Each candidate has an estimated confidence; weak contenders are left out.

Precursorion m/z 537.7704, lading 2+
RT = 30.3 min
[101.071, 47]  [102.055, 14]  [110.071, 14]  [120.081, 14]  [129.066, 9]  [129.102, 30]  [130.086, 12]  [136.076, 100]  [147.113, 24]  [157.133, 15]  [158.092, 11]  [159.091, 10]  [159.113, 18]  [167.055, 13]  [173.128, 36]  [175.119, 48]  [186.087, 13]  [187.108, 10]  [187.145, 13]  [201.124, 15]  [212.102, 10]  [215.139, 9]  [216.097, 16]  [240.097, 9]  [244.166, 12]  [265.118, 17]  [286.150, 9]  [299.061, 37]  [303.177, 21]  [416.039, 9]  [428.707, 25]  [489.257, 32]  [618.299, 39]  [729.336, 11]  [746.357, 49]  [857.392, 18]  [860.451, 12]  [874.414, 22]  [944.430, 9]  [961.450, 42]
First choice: LSQQEWQR (99%)
Mods: none
Formula: C46H71N15O15
Monoisotopic mass: 1073.5254 Da
Bonds covered: 7 of 7
Ions assigned: imm. Q 101.07; imm. E 102.06; y1-NH3 158.09; imm. W 159.09; a2 173.13; y1 175.12; b2 201.12; int. SQ 216.10; y2-NH3 286.15; y2 303.18; y6-H2O++ 428.71; y3 489.26; y4 618.30; y5-NH3 729.34; y5 746.36; y6-NH3 857.39; y6 874.41; y7-NH3 944.43; y7 961.45

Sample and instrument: Sample source (organism): Drosophila melanogaster. Protease used: trypsin. MS/MS on Q Exactive, fragmentation by HCD.